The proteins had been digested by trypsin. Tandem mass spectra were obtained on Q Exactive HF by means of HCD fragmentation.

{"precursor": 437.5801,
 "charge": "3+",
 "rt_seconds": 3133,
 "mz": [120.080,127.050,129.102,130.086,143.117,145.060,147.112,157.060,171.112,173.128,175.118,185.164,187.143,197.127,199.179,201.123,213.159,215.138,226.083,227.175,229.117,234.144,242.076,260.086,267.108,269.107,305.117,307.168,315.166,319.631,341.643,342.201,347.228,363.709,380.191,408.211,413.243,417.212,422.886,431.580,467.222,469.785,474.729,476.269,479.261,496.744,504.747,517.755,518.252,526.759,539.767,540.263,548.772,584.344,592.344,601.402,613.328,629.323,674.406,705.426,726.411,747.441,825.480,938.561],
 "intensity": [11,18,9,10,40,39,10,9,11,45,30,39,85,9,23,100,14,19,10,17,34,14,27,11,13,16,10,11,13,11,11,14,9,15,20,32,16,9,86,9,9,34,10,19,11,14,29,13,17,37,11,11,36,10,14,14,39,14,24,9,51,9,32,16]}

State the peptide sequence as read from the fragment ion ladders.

A neutral mass of 1309.718 Da follows from the precursor at m/z 437.5801 with charge 3+.

y-ion ladder, read starting at the C-terminus, from H2O plus a proton (19.018):
y1 147.112: +128.094 = K
y2 234.144: +87.032 = S
y3 347.228: +113.084 = L/I
y4 476.269: +129.041 = E
y5 613.328: +137.059 = H
y6 726.411: +113.083 = L/I
y7 825.480: +99.069 = V
y8 938.561: +113.081 = L/I
Last y -> MH+ (whole peptide): 372.16 = perhaps W + W

The b ladder begins at 1.007 (a proton) and is read from the N-terminus:
b2 145.060: +144.053 = a gap (could be G + S, in either order)
b3 260.086: +115.026 = D

From b 260.086, y 938.561 and the neutral mass: 113.09 = L/I

The steps fix [gap 144.053]DLLVLHELSK, where a mass stands for residues that they leave open. Read L as L or I.

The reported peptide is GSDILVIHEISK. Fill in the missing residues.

144.053 = GS (calculated 144.053)
Whole peptide: calculated 1309.724 Da, measured 1309.718.

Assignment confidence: very strong
Assignments: 127.050 b2-H2O | 129.102 y1-H2O | 130.086 y1-NH3 | 145.060 b2 | 147.112 y1 | 234.144 y2 | 242.076 b3-H2O | 260.086 b3 | 307.168 y5^2 | 342.201 int. DIL | 347.228 y3 | 363.709 y6^2 | 380.191 int. IHE | 413.243 y7^2 | 431.580 precursor-H2O^3 | 467.222 int. HEIS | 469.785 y8^2 | 476.269 y4 | 479.261 int. VIHE | 613.328 y5 | 726.411 y6 | 825.480 y7 | 938.561 y8